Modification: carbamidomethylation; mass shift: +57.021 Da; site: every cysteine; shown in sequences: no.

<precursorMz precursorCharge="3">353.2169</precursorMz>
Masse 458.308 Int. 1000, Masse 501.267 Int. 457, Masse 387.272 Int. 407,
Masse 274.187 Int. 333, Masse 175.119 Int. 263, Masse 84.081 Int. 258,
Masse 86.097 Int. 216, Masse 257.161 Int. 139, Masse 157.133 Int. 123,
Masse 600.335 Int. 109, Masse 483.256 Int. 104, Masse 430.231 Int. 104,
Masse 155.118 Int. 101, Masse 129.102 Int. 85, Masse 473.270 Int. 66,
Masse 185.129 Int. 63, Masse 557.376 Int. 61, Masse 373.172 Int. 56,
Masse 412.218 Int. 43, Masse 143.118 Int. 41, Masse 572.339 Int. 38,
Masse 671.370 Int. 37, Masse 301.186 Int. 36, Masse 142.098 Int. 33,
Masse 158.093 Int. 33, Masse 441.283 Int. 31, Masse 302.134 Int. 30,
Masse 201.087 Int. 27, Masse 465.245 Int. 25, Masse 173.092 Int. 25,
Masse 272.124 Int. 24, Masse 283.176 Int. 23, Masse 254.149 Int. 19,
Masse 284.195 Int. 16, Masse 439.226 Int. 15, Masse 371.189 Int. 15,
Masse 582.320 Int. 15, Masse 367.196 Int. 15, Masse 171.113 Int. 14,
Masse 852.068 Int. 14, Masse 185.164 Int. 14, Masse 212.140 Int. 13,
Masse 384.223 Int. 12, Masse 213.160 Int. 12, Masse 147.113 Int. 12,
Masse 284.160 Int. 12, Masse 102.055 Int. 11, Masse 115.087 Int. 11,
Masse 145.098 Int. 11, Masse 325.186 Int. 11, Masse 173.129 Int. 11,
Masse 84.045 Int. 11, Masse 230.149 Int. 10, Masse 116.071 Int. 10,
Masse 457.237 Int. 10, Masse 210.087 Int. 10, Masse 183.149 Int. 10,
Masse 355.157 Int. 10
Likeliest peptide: KTAEAVAIVR
Chance of being right: 99%
Mods: none
Formula: C46H84N14O14
Share of listed intensity explained: 91%
Backbone bonds with an ion: 8 of 9
Protein's organism: Sordaria macrospora
Observed mass: 1056.629 Da
Order not fixed by the main ion series: K1-T2
Ion assignments: 175.12 y1; 274.19 y2; 387.27 y3; 458.31 y4; 557.38 y5; 230.15 b2; 301.19 b3; 430.23 b4; 501.27 b5; 600.34 b6; 671.37 b7; 158.09 y1-NH3; 257.16 y2-NH3; 441.28 y4-NH3; 212.14 b2-H2O; 283.18 b3-H2O; 284.16 b3-NH3; 412.22 b4-H2O; 483.26 b5-H2O; 582.32 b6-H2O; 473.27 a5; 572.34 a6; 143.12 internal AV-CO; 145.10 internal TA-CO; 157.13 internal AI-CO; 171.11 internal AV; 173.09 internal TA; 185.13 internal AI; 185.16 internal IV-CO; 201.09 internal AE; 213.16 internal IV; 272.12 internal AEA; 284.20 internal VAI; 302.13 internal TAE; 373.17 internal TAEA; 84.05 imm E-H2O; 84.08 imm K-NH3; 86.10 imm L/I; 102.06 imm E

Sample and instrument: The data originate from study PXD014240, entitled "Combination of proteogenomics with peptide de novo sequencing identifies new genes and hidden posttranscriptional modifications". Material from Sordaria macrospora was analysed. Sample conditions: strain: R19027 (wild type); genotype: wild type; genome: PRJNA391581; material: mycelium; time: 7 days; medium: BMM liquid medium; method: trypsin digestion, pH 8. Digestion enzyme: trypsin.